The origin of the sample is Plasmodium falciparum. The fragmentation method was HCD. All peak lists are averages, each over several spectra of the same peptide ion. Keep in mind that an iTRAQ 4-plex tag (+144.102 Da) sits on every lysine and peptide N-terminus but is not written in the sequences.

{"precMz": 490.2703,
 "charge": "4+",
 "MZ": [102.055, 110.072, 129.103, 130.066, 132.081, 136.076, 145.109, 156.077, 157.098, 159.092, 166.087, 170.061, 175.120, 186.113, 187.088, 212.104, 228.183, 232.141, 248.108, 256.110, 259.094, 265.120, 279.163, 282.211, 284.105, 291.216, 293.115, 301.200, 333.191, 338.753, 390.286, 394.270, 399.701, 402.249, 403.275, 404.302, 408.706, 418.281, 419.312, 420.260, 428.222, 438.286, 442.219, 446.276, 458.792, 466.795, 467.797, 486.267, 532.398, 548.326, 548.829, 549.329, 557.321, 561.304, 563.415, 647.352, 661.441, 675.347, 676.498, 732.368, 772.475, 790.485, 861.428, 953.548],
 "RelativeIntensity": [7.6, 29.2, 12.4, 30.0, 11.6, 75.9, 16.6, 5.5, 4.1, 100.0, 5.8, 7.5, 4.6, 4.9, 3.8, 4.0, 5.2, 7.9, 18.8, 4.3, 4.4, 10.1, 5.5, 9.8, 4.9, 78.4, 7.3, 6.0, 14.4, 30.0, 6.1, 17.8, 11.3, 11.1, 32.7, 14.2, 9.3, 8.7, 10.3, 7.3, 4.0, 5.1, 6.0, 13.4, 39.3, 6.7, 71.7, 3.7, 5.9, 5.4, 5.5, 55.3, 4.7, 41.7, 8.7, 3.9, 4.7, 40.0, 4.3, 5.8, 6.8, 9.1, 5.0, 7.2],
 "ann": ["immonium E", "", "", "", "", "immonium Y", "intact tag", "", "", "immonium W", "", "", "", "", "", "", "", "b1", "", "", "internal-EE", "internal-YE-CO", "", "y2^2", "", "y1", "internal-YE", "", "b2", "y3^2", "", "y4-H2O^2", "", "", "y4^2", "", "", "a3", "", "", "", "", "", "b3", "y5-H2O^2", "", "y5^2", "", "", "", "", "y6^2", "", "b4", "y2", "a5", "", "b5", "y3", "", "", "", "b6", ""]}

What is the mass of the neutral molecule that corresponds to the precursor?
That works out to 1957.052 Da: (m/z − 1.00728) × 4.

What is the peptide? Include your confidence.
- STLDNWYEEIKK | very strong, 99%

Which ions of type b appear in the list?
b1, b2, b3, b4, b5 and b6.

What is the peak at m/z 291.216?
m/z: 291.216 | Ion: y1 | Description: the last residue (K), charge 1+

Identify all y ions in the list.
y1, y2, y3, y4, y5 and y6.